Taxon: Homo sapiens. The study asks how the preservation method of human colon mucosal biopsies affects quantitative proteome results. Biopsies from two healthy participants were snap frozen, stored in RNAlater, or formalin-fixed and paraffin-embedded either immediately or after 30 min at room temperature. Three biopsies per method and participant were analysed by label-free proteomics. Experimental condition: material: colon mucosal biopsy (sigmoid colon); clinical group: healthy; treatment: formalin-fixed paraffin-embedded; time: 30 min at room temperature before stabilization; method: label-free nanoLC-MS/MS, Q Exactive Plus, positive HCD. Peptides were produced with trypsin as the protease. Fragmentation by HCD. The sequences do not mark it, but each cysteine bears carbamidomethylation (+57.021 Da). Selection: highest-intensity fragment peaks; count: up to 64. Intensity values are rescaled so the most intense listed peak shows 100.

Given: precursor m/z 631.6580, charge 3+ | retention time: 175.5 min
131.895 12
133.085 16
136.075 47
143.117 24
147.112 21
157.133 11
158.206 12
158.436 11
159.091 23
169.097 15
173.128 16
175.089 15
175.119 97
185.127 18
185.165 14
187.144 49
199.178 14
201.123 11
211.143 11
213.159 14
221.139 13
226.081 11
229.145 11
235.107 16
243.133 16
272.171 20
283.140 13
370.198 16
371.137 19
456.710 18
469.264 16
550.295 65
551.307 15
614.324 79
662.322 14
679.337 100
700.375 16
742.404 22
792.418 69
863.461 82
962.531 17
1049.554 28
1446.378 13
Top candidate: QMQLENVSVALEFLDR via the M+1 peak 0.90
Modified residues: none | Molecular formula: C82H134N22O27S | Calculated monoisotopic mass: 1890.9509 Da
Fragment assignments:
int. AL-CO 157.133
y1 175.119
int. AL 185.127
int. LE 243.133
b3-NH3 371.137
y4 550.295
y5-NH3 662.322
y5 679.337
y6 792.418
y7 863.461
y8 962.531
y9 1049.554